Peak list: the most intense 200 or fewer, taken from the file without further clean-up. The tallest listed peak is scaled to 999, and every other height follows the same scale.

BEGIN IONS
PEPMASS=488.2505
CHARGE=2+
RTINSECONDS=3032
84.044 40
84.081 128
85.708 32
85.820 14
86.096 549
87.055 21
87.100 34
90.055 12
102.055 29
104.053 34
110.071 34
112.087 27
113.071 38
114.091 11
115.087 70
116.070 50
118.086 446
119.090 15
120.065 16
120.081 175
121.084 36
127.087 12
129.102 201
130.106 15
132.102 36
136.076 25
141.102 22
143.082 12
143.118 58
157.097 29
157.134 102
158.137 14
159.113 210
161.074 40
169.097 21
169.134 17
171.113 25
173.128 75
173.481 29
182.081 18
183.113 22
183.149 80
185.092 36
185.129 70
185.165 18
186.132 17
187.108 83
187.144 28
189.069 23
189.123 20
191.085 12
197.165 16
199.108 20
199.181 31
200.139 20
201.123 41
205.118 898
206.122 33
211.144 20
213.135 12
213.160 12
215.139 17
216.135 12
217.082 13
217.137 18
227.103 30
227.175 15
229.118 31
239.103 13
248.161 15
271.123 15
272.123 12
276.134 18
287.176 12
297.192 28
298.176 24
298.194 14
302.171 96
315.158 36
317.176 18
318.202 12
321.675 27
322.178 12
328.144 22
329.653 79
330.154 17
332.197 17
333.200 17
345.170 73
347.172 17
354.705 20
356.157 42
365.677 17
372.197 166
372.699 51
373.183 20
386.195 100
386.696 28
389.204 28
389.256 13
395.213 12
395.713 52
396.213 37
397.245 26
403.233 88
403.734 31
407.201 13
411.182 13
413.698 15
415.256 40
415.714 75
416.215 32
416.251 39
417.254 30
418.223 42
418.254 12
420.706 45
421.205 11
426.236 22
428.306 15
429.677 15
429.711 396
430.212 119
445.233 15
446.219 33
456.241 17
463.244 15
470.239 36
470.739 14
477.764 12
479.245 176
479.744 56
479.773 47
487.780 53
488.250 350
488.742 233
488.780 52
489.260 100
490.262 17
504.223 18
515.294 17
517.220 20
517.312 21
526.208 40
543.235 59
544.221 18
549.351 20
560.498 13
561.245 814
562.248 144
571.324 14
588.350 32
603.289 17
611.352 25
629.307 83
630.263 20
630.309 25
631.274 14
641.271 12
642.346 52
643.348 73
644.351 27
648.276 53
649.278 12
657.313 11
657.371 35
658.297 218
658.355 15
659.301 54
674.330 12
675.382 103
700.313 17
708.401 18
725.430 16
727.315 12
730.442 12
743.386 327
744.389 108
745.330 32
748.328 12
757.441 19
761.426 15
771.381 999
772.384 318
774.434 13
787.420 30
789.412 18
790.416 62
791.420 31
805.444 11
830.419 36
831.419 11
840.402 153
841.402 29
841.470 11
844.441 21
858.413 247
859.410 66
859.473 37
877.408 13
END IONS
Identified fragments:
- 118.086: y1
- 205.118: y2
- 318.202: y3
- 415.256: y4
- 189.069: b2
- 345.170: b3
- 446.219: b4
- 561.245: b5
- 658.297: b6
- 329.653: b6^2
- 771.381: b7
- 386.195: b7^2
- 858.413: b8
- 429.711: b8^2
- 187.108: y2-H2O
- 397.245: y4-H2O
- 328.144: b3-NH3
- 543.235: b5-H2O
- 544.221: b5-NH3
- 272.123: b5-H2O^2
- 641.271: b6-NH3
- 840.402: b8-H2O
- 420.706: b8-H2O^2
- 161.074: a2
- 317.176: a3
- 418.223: a4
- 743.386: a7
- 830.419: a8
- 479.245: precursor-H2O^2
- 488.250: precursor^2
- 173.128: int LS-CO
- 183.113: int LS-H2O
- 183.149: int PL-CO
- 201.123: int LS
- 211.144: int PL
- 217.082: int TD
- 298.176: int PLS
- 373.183: int RTD
- 470.239: int RTDP
- 504.223: int MRTD
- 86.096: immonium L/I
- 104.053: immonium M
- 112.087: immonium R-NH3
- 87.100: immonium L/I 13C
- 119.090: y1 13C
- 206.122: y2 13C
- 330.154: b6^2 13C
- 386.696: b7^2 13C
- 421.205: b8-H2O^2 13C
- 430.212: b8^2 13C
- 479.744: precursor-H2O^2 13C
- 562.248: b5 13C
- 659.301: b6 13C
- 744.389: a7 13C
- 772.384: b7 13C
- 831.419: a8 13C
- 841.402: b8-H2O 13C
- 859.410: b8 13C
First choice: GMRTDPLSV, secure, 99%
Elemental formula: C40H70N12O14S | Theoretical neutral mass: 974.4855 Da | Intensity explained: 61% | Cleavages seen: 7 of 8 | Protein: Mesoderm induction early response protein 2 (MIER2, Q8N344) | Taxon: Homo sapiens | Stretches of unproven order: G1-M2
Looks chimeric with: ALFPEPAKT/2 at m/z 487.27, with y1 120.065, b2 185.129, y2 248.161, b3 332.197, y4 416.251, y6 642.346, y7 789.412

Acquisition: Sample from Homo sapiens. Recorded for this sample: run type: fraction series; strain: SK-N-MC expressing HLA-A*02:01; material: cells; health: Ewing sarcoma; treatment: interferon gamma; dose: 100 IU/mL; time: 24 h; extract: HLA class I peptides (bb7.2 immunoprecipitation); fraction: 7. Take into account that no protease digestion was applied to these peptides. Spectra were recorded on Orbitrap Fusion using HCD fragmentation.